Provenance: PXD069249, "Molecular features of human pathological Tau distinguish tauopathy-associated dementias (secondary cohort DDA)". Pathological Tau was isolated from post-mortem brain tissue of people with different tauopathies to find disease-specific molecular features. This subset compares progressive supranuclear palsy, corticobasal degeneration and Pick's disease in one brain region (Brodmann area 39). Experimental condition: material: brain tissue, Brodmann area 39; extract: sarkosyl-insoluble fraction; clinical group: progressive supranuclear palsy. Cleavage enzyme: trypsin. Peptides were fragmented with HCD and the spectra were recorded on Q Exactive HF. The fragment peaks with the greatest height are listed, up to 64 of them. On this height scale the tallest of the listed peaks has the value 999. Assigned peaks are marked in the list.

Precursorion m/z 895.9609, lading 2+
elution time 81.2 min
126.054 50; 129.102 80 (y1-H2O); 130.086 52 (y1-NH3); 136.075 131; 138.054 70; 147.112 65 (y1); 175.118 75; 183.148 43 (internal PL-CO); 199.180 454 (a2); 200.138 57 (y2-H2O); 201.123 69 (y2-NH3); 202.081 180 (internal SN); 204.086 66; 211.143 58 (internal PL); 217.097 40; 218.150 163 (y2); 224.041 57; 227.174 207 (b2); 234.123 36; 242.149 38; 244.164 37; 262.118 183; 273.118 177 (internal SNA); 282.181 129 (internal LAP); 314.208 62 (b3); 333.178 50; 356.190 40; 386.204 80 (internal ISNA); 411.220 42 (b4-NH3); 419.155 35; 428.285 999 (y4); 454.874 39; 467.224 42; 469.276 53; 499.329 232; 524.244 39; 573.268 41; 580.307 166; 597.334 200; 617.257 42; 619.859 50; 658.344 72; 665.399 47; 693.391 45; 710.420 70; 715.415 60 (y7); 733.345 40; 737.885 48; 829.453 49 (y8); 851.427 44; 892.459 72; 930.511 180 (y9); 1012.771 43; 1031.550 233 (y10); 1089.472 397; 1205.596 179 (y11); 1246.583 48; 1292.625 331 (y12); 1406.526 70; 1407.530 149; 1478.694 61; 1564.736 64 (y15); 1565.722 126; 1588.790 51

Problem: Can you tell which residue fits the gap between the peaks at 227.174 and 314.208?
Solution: Here the gap is 87.034, a match for serine (S) with its residue mass of 87.032.

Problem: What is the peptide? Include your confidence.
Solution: IISNASC[Propionamide]TTNCLAPLAK
Est. probability: 0.90

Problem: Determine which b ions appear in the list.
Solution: b2 and b3.

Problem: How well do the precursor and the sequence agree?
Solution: +0.3 ppm, based on a calculated m/z of 895.9606.

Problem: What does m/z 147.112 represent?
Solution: The ion observed at m/z 147.112 is y1. It represents the last residue (K), charge 1+.